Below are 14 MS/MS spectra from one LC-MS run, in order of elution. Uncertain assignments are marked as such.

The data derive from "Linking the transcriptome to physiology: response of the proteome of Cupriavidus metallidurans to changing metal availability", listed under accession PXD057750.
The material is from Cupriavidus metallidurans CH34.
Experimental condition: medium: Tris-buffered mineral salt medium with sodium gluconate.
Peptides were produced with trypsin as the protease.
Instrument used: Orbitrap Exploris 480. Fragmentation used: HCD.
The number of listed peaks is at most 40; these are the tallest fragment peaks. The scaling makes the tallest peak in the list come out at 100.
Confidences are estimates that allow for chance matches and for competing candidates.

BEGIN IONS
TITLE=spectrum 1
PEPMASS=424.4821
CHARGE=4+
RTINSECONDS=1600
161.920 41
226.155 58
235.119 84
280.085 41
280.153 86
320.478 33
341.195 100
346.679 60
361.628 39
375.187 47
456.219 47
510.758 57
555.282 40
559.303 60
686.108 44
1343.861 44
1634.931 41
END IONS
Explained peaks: 341.195 is y3+ +HGK, 456.219 is y4+ +D, 555.282 is y5+ +V, 346.679 is y6++ +H, 375.187 is y7++ +G, 510.758 is y10++ +GTI, 226.155 is b2+ +KP, 559.303 is b5-NH3+, 280.153 is b5-NH3++, 235.119 is internal-PH
Interpretation: KPHVNVGTIGHVDHGK (high, 90%)
Bond coverage: 7 of 15
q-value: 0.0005
Specificity: one end was not made by the enzyme

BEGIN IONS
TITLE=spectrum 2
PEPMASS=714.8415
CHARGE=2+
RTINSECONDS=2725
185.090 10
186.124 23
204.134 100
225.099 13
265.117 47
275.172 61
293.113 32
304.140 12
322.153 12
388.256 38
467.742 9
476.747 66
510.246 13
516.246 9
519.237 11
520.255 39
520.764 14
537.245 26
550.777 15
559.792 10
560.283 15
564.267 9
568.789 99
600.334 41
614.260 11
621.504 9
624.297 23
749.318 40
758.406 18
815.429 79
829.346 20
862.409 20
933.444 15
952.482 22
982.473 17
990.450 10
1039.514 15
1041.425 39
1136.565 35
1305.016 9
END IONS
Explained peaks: 204.134 is y2+ +GK, 275.172 is y3+ +A, 388.256 is y4+ +I, 600.334 is y6+ +PD, 758.406 is y8+ +SA, 815.429 is y9+ +G, 952.482 is y10+ +H, 476.747 is y10++, 1039.514 is y11+ +S, 520.255 is y11++, 1136.565 is y12+ +P, 568.789 is y12++, 293.113 is b2+ +YE, 614.260 is b5+ +PSH, 829.346 is b8+ +GSA, 1041.425 is b10+ +PD, 186.124 is y2-H2O+, 467.742 is y10-H2O++, 559.792 is y12-H2O++, 560.283 is y12-NH3++, 624.297 is y13-H2O++, 265.117 is a2+, 185.090 is internal-PS, 225.099 is internal-SH, 304.140 is internal-PSH-H2O, 322.153 is internal-PSH, 537.245 is internal-PSHGSA
Interpretation: YEPSHGSAPDIAGK (very high, 99%)
Bond coverage: 9 of 13
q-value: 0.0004
Specificity: one end was not made by the enzyme

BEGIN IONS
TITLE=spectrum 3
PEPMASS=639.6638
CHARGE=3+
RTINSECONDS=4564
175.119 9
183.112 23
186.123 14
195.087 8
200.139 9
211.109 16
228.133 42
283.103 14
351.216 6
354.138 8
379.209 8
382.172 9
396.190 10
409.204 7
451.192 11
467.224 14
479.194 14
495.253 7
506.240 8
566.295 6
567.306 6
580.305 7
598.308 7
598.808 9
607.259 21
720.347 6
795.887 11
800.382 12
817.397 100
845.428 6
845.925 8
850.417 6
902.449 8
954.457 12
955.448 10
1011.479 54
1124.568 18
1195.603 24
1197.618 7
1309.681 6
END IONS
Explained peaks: 175.119 is y1+ +R, 479.194 is y4+ +SGC[Carbamidomethyl], 607.259 is y6+ +GA, 720.347 is y7+ +I, 817.397 is y8+ +P, 409.204 is y8++, 954.457 is y9+ +H, 1011.479 is y10+ +G, 506.240 is y10++, 1124.568 is y11+ +I, 1195.603 is y12+ +A, 598.308 is y12++, 795.887 is y17++, 845.428 is y18++ +V, 902.449 is y19++ +N, 228.133 is b2+ +IN, 1197.618 is b13+, 800.382 is y8-NH3+, 211.109 is b2-NH3+, 200.139 is a2+, 195.087 is internal-GH, 283.103 is internal-N[Ammonia-loss]GGA, 379.209 is internal-AIGH, 598.808 is y12++ isotope, 845.925 is y18++ isotope
Interpretation: INVN[Ammonia-loss]GGAIAIGHPIGASGC[Carbamidomethyl]R (moderate, 70%)

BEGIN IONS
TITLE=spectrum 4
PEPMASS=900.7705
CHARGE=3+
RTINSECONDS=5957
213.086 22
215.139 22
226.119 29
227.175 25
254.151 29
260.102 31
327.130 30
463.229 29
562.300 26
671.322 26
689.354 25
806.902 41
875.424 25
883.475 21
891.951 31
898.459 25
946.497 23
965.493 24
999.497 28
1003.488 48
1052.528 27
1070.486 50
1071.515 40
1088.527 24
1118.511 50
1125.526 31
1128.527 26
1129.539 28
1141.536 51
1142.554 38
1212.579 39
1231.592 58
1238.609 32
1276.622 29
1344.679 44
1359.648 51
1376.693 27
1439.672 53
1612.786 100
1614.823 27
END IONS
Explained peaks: 671.322 is y5+, 898.459 is y7+ +VQ, 1070.486 is y9+ +GD, 1141.536 is y10+ +A, 1212.579 is y11+ +A, 1359.648 is y12+ +F, 1612.786 is y15+ +PGV, 806.902 is y15++, 1088.527 is b12+, 1071.515 is b12-NH3+, 254.151 is internal-PGV
Interpretation: SGLSGDATATNIPGVFAAGDVQD[Dehydrated]HVYR (very low, 35%)

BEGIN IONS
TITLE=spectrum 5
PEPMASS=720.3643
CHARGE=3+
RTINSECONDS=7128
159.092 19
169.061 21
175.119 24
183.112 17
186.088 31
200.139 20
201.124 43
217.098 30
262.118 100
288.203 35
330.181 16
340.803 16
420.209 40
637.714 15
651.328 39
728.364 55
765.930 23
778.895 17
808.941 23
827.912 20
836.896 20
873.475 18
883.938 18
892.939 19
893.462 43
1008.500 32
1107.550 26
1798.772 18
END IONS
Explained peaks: 175.119 is y1+ +R, 893.462 is y7+, 1008.500 is y8+ +D, 651.328 is y10++ +H[Carbamidomethyl]V, 728.364 is y12++ +PG, 778.895 is y13++ +T, 892.939 is y15++ +ID, 262.118 is b2+ +FN, 883.938 is y15-H2O++
Interpretation: FNIIDTPGH[Carbamidomethyl]VDFTIEVER (moderate, 75%)

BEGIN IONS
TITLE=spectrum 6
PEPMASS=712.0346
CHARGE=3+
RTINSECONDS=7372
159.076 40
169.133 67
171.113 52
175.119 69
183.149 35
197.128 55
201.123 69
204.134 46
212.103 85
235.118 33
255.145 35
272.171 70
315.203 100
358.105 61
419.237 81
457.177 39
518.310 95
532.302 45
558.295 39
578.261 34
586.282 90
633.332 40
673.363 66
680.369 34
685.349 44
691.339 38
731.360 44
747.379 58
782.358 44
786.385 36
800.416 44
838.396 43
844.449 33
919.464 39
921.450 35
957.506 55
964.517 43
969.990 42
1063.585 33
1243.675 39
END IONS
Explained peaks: 315.203 is y3+ +PAK, 558.295 is y5+ +EN, 921.450 is y8+ +VE[Cation:Na]L, 197.128 is b2+ +VP, 201.123 is y2-NH3+, 169.133 is a2+
Interpretation: VPTSDVSVVDLTVELENPAK with a sodium ion in place of a proton (+21.982 Da); the site is not settled (low, 40%)

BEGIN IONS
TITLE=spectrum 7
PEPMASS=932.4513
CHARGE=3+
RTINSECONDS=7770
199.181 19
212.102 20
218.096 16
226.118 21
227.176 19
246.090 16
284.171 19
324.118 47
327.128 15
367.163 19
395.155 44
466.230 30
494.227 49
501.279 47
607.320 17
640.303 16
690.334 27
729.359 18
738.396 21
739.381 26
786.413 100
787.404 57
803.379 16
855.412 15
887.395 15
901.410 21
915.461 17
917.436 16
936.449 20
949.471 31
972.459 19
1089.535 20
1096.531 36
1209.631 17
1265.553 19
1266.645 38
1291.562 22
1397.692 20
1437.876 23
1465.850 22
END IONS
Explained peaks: 284.171 is y2+ +HK, 786.413 is y6+, 949.471 is y7+ +Y, 1096.531 is y8+ +F, 1209.631 is y9+ +I, 1266.645 is y10+ +G, 1397.692 is y11+ +M, 226.118 is b2+ +QP, 855.412 is b8+, 466.230 is y7-H2O++, 690.334 is y11-H2O++, 324.118 is b3-NH3+, 395.155 is b4-NH3+, 494.227 is b5-NH3+, 936.449 is b9-H2O+, 640.303 is internal-PYIEH
Interpretation: QPDAVIAC[Carbamidomethyl]VGGGSNAMGIFYPYIEHK with an M+1 precursor (high, 90%)
Bond coverage: 9 of 25
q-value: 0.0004

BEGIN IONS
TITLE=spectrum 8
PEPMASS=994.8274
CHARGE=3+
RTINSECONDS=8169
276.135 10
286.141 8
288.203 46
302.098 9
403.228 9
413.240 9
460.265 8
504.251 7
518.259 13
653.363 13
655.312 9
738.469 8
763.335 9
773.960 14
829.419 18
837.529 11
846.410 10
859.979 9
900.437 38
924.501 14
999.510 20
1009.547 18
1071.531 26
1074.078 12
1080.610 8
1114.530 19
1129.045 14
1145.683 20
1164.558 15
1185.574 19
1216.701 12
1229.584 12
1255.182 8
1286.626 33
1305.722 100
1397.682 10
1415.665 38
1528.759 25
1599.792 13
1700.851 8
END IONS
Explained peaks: 460.265 is y3+ +RER, 846.410 is y7+, 1071.531 is y20++, 1129.045 is y21++ +N[Deamidated], 1164.558 is y22++ +A, 413.240 is b4+
Interpretation: LALDLEAN[Deamidated]GVPIIGTSPDMIDAAEDRER (low, 60%)

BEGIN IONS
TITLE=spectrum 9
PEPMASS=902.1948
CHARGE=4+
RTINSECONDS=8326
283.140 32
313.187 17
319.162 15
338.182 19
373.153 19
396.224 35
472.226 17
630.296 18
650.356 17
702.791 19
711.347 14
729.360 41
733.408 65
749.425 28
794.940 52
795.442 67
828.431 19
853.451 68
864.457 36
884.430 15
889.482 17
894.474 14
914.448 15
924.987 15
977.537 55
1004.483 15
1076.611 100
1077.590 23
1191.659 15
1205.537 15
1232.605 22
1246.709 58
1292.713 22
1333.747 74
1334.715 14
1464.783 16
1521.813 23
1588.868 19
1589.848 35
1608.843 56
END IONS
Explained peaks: 319.162 is y3+ +DGK, 1191.659 is y11+, 1292.713 is y12+ +T, 1588.868 is y15+ +PQA, 794.940 is y15++, 313.187 is b3+ +QAI, 795.442 is y15++ isotope
Interpretation: QAIDDDSNQTGQMVAALAGMPQATFASK[Carbamidomethyl]VVLADGK (very low, 35%)

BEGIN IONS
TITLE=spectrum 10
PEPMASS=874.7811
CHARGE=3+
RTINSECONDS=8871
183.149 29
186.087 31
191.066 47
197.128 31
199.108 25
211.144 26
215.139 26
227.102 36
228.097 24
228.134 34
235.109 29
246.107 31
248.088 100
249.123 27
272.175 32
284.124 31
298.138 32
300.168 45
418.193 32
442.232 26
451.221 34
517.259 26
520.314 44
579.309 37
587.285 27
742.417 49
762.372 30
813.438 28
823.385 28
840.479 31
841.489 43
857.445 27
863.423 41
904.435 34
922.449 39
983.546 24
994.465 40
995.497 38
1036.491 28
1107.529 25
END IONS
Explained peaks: 191.066 is y2+ +GD, 248.088 is y3+ +G, 418.193 is y5+ +GI, 517.259 is y6+ +V, 762.372 is y9+ +SSA, 246.107 is b3+ +SGT, 823.385 is b8+, 922.449 is b9+ +V, 1107.529 is b11+ +GQ, 228.097 is b3-H2O+, 442.232 is b5-H2O+, 904.435 is b9-H2O+, 228.134 is internal-AVG
Interpretation: SGTLTYEAVGQLTALGLGQSSAVGIGGD (high, 90%)
Bond coverage: 9 of 27
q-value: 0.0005
Specificity: one end was not made by the enzyme

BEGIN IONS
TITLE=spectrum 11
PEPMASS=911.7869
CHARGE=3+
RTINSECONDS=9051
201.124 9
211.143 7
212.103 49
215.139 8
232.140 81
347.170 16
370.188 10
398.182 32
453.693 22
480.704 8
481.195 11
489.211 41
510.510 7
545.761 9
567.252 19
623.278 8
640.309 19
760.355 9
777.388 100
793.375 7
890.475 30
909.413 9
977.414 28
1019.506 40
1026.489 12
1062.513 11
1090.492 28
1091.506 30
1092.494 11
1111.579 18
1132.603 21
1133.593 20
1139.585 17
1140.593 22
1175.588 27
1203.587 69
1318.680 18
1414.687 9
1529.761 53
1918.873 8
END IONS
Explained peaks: 232.140 is y2+ +GR, 347.170 is y3+ +N[Deamidated], 567.252 is y5+ +GY, 777.388 is y7+ +PI, 890.475 is y8+ +I, 1019.506 is y9+ +E, 1132.603 is y10+ +L, 1318.680 is y11+ +W, 1529.761 is y13+ +PN, 453.693 is b7++, 977.414 is b8+ +A, 489.211 is b8++, 1090.492 is b9+ +L, 545.761 is b9++, 1203.587 is b10+ +L, 1414.687 is b12+ +PN, 760.355 is y7-NH3+, 480.704 is b8-NH3++, 1139.585 is b10-CH4SO+, 1175.588 is a10+, 211.143 is internal-LP, 212.103 is internal-PN, 398.182 is internal-PNW, 640.309 is internal-PNWLE, 1140.593 is b10-CH4SO+ isotope
Interpretation: M[Oxidation]FRDPENALLPNWLEIPIGYN[Deamidated]GR with an M+1 precursor (low, 55%)

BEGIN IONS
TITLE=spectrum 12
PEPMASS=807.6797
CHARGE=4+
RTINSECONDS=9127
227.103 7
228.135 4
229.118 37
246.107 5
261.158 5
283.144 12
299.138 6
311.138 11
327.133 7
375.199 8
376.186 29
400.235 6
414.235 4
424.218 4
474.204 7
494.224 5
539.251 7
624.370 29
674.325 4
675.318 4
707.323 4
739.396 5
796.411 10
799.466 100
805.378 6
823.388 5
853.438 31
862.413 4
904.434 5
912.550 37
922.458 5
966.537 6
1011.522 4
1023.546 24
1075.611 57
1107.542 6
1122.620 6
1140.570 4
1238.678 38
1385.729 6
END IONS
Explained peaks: 414.235 is y4+, 624.370 is y6+ +PI, 739.396 is y7+ +D, 796.411 is y8+ +G, 853.438 is y9+ +G, 966.537 is y10+ +I, 1023.546 is y11+ +G, 1122.620 is y12+ +V, 1238.678 is y27++, 246.107 is b3+ +SGT, 823.388 is b8+, 922.458 is b9+ +V, 1107.542 is b11+ +GQ, 805.378 is b8-H2O+, 904.434 is b9-H2O+, 228.135 is internal-AVG, 327.133 is internal-GGDP
Interpretation: SGTLTYEAVGQLTALGLGQSSAVGIGGDPIN[Ammonia-loss]GLK (very low, 35%)

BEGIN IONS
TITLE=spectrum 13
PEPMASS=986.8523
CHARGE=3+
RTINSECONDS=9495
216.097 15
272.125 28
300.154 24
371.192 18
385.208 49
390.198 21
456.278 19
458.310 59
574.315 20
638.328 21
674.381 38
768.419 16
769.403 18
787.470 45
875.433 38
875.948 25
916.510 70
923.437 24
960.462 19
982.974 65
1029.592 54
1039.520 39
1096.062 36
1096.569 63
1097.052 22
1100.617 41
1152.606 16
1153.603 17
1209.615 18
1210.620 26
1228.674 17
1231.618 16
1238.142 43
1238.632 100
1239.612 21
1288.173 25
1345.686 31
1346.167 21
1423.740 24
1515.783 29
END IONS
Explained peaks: 458.310 is y4+, 674.381 is y6+ +TD, 787.470 is y7+ +I, 916.510 is y8+ +E, 1029.592 is y9+ +L, 1100.617 is y10+ +A, 1228.674 is y11+ +Q, 1515.783 is y14+ +TGE, 875.433 is y16++ +PD[Cation:Na], 982.974 is y18++ +SQ, 1039.520 is y19++ +I, 1096.062 is y20++ +L, 1152.606 is y21++ +L, 1209.615 is y22++ +N, 1238.142 is y23++ +G, 385.208 is b4+, 768.419 is b8+, 216.097 is internal-SQ, 272.125 is internal-GVD, 300.154 is internal-DAL, 371.192 is internal-GVDV, 1096.569 is y20++ isotope
Interpretation: LGVDVGNLLISQPDTGEQALEITDALVR with a sodium ion in place of a proton (+21.982 Da); the site is not settled (high, 90%)

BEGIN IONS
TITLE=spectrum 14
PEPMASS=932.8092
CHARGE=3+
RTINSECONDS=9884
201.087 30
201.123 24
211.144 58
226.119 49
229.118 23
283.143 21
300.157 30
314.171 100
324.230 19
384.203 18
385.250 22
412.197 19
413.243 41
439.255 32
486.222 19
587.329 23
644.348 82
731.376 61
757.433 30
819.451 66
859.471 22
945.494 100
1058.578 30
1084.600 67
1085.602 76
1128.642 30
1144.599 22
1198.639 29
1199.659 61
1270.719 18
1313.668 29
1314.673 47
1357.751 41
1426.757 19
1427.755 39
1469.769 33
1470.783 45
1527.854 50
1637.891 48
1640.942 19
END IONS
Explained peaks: 587.329 is y6+, 644.348 is y7+ +G, 757.433 is y8+ +L, 945.494 is y10+ +GM, 1058.578 is y11+ +L, 1469.769 is y15+, 201.087 is b2+ +AE, 226.119 is internal-PGA, 324.230 is internal-PIL, 412.197 is internal-PGAW, 1470.783 is y15+ isotope
Interpretation: AEFGVN[Deamidated]SPNSPILPGAWLGMLGGGQLGR (low, 40%); or AEFGVNSPN[Deamidated]SPILPGAWLGMLGGGQLGR (low, 40%)